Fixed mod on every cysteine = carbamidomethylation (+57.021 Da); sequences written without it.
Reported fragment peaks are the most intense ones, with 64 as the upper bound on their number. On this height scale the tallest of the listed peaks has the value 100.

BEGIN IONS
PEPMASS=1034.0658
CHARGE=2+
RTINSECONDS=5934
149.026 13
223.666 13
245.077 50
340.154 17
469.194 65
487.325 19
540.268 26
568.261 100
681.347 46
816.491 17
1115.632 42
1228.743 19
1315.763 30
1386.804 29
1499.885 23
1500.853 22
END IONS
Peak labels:
568.261,b5
469.194,b4
245.077,internal-DE
681.347,b6
1115.632,y11
1315.763,y13
1386.804,y14
540.268,a5
1499.885,y15
487.325,y5
1228.743,y12
816.491,y8
340.154,b3
Likeliest peptide: (pyro)-QLDEVLASIDALTEVVAAVK
Posterior probability: 90%
Other possibilities: n/a
Precursor error: +1.1 ppm
Backbone bonds with an ion: 9 of 19
From protein: 2-Hydroxyacid oxidase 2 (HAO2, Q9NYQ3)
Location: 250-269
Taxon: Homo sapiens
Observed mass: 2066.117 Da

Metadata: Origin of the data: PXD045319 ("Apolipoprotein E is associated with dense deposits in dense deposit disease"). The sample was obtained from Homo sapiens. Experimental condition: material: laser-microdissected glomeruli (FFPE kidney biopsy). Enzyme used for proteolysis: trypsin.